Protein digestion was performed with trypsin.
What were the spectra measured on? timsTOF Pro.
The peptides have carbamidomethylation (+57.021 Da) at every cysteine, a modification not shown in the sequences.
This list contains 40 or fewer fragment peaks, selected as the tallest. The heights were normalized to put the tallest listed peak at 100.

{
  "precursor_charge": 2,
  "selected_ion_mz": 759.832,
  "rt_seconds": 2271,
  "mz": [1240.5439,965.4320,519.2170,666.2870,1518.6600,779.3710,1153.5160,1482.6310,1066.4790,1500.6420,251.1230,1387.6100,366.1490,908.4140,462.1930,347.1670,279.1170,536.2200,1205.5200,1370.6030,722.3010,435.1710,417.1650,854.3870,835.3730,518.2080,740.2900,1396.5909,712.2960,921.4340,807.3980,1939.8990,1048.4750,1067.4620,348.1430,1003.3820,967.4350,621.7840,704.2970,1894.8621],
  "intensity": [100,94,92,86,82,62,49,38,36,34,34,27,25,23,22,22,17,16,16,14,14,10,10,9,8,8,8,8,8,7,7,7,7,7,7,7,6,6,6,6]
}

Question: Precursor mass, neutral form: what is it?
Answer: 1517.649 Da, the result of (m/z minus 1.00728) times 2.

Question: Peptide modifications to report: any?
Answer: Yes. To report: deamidation on N11.

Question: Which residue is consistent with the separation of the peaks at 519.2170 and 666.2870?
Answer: A residue mass of 147.0684, that of phenylalanine (F), matches the observed gap of 147.0700.

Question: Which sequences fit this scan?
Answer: MFSSTGELFGN(deam)GDR 99%

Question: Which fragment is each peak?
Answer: {"y12": 1240.5439, "y9": 965.4320, "y5": 519.2170, "y6": 666.2870, "parent": 1518.6600, "y7": 779.3710, "y11": 1153.5160, "y10": 1066.4790, "a2": 251.1230, "y13": 1387.6100, "b3": 366.1490, "y8": 908.4140, "y4": 462.1930, "y3": 347.1670, "b2": 279.1170, "b5-H2O": 536.2200, "y13-NH3": 1370.6030, "b4-H2O": 435.1710, "b8-H2O": 835.3730, "b7": 740.2900, "a7": 712.2960, "y10-H2O": 1048.4750, "b3-H2O": 348.1430}

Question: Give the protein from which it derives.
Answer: Kdo domain containing protein (SAMN05444388_105263, A0A1M5P7I4), residues 22 to 35.

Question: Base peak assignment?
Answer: The ion y12 gives the peak at m/z 1240.5439; it corresponds to the last 12 residues (SSTGELFGNGDR), charge 1+.